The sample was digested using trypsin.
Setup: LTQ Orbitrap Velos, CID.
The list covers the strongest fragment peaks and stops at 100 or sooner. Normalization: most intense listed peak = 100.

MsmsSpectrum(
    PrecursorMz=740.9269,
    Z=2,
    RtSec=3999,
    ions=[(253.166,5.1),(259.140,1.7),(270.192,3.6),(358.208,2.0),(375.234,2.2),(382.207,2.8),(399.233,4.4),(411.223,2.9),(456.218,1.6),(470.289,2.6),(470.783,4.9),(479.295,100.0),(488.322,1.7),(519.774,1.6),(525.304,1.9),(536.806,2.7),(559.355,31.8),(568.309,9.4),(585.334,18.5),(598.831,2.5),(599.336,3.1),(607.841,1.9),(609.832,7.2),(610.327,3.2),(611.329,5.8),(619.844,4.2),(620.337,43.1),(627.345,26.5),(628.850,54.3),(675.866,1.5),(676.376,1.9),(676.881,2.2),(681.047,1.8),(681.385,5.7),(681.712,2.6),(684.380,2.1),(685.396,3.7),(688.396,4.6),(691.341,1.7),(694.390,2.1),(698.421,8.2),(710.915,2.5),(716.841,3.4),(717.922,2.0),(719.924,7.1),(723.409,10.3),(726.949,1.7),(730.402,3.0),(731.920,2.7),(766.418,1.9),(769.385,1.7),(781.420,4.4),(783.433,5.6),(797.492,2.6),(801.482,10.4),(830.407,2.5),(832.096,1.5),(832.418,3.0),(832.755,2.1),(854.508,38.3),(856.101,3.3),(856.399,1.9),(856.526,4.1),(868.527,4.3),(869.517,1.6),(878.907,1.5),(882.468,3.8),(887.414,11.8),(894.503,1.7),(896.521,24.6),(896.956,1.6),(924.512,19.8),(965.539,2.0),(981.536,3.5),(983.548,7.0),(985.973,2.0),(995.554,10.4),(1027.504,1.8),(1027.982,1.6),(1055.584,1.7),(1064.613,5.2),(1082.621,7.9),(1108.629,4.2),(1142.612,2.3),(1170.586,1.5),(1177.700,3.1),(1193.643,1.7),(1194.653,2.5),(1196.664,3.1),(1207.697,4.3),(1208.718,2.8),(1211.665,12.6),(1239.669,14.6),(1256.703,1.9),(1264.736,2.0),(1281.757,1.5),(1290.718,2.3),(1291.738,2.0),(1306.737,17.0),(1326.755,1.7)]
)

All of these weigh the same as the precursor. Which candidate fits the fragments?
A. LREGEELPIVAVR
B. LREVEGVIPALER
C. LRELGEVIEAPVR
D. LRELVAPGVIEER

B, that is, LREVEGVIPALER.

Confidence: high, 99%
Explained peaks: 585.334 y5 | 698.421 y6 | 797.492 y7 | 854.508 y8 | 983.548 y9 | 1082.621 y10 | 1211.665 y11 | 270.192 b2 | 399.233 b3 | 627.345 b5 | 783.433 b7 | 896.521 b8 | 1064.613 b10 | 1177.700 b11 | 1306.737 b12 | 568.309 y5-NH3 | 681.385 y6-NH3 | 965.539 y9-H2O | 1193.643 y11-H2O | 1194.653 y11-NH3 | 675.866 y12-NH3 2+ | 253.166 b2-NH3 | 382.207 b3-NH3 | 610.327 b5-NH3 | 766.418 b7-NH3 | 868.527 a8 | 731.920 parent-H2O 2+ | 411.223 PALE internal